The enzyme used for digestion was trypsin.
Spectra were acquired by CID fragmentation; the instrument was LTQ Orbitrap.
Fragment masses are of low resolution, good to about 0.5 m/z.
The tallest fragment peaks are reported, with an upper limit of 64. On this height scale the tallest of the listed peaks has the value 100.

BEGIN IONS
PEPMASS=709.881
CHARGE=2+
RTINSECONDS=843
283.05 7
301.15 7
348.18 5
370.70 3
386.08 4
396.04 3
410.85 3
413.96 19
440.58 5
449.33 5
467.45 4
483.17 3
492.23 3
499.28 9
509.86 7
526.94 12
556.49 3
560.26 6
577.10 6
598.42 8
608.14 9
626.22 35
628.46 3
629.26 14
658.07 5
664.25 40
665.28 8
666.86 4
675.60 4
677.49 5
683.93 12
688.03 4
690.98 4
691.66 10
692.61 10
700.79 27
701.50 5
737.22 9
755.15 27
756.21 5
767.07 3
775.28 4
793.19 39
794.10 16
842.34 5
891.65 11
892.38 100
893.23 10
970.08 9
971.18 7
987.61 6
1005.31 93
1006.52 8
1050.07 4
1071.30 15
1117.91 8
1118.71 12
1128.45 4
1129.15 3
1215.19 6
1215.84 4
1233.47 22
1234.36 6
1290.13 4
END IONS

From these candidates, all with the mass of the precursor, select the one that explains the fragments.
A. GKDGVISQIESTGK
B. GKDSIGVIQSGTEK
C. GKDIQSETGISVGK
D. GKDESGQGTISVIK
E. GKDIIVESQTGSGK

E
Series b and y, matched ions: 7 for A, 6 for B, 10 for C, 4 for D and 21 for E.

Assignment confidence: firm, 99%
Labelled peaks:
348.18 y4
577.10 y6
664.25 y7
793.19 y8
892.38 y9
1005.31 y10
1118.71 y11
1233.47 y12
301.15 b3
413.96 b4
526.94 b5
626.22 b6
755.15 b7
842.34 b8
1071.30 b10
1128.45 b11
775.28 y8-18
283.05 b3-18
396.04 b4-18
737.22 b7-18
386.08 a4
499.28 a5
608.14 b6-18 or b12^2+
700.79 precursor-18^2+
665.28 y7 iso1
756.21 b7 iso1
794.10 y8 iso1
893.23 y9 iso1
1234.36 y12 iso1